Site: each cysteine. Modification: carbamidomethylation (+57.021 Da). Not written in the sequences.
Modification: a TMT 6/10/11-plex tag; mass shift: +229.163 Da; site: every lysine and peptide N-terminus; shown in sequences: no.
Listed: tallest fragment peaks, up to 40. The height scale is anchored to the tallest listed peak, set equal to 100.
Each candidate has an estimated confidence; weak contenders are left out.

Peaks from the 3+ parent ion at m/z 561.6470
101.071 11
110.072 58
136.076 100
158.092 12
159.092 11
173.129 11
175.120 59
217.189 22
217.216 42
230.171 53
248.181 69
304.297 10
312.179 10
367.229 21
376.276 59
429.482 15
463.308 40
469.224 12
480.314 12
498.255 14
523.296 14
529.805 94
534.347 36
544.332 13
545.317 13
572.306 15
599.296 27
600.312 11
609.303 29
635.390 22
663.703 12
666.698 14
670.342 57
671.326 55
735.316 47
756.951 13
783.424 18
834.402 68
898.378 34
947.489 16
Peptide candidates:
1. DLSSSDLTTASK [0.99]
Modified residues: only the fixed ones
Elemental formula: C65[13C]8H125N15[15N]2O27
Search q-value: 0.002
Residues the ladder does not order: D1-S3, S4-D6
Fragment ions: {"cleaved tag": 230.171, "y1": 376.276, "y2": 463.308, "y3": 534.347, "b3": 545.317, "y4": 635.390, "b6": 834.402, "b7": 947.489}
Further peaks fit a co-eluting peptide: M[Oxidation]GDADYLATWHR, 3+, precursor 560.94. Ions: y1 175.120, y2 312.179, y3 498.255, y5 670.342, b5 735.316, y6 783.424, b6 898.378

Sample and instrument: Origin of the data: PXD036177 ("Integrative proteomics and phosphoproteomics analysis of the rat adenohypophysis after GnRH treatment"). Species sampled: Rattus norvegicus. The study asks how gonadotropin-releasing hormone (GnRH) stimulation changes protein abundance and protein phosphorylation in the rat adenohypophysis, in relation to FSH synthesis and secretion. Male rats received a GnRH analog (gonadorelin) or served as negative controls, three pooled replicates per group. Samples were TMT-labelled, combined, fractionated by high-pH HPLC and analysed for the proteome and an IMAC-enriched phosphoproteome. Sample conditions: material: adenohypophysis; multiplexed conditions: negative control and GnRH (gonadorelin) treated. Digest: trypsin. Mass spectrometer: Q Exactive HF. Fragmentation method: HCD.